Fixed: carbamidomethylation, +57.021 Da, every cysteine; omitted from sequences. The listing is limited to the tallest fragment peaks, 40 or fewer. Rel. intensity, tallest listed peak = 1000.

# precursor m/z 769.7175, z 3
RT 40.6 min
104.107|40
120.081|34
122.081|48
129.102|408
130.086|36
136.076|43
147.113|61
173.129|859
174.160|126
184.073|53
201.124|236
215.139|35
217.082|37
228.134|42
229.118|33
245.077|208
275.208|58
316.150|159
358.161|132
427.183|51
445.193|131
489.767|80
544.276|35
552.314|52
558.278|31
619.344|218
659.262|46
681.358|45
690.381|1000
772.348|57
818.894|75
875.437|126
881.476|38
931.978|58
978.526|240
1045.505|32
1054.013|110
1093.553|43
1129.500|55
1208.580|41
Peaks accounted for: 147.113 (y1+), 275.208 (y2+), 552.314 (y4+), 681.358 (y5+), 881.476 (y7+), 978.526 (y8+), 489.767 (y8++), 1093.553 (y9+), 1208.580 (y10+), 818.894 (y14++), 875.437 (y15++), 931.978 (y16++), 1054.013 (y18++), 201.124 (b2+), 316.150 (b3+), 445.193 (b4+), 558.278 (b5+), 129.102 (y1-H2O+), 130.086 (y1-NH3+), 1045.505 (y18-NH3++), 427.183 (b4-H2O+), 173.129 (a2+), 217.082 (internal-DE-CO), 228.134 (internal-LN), 229.118 (internal-LD), 245.077 (internal-DE), 358.161 (internal-LDE), 136.076 (imm(Y))
First choice: SLDEILNADKDDPSLENYKK, 99%
Mods: none
Share of listed intensity explained: 66%
Cleavages seen: 13 of 19
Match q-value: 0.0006
Precursor neutral mass: 2306.131 Da
Order taken from the database: S1-L2, N7-K10, S14-L15, N17-Y18

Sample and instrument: The sample comes from Macrostomum lignano. Sample details: strain: DV1. Peptides were generated by digestion with trypsin. Peptides were fragmented with HCD and the spectra were recorded on Q Exactive.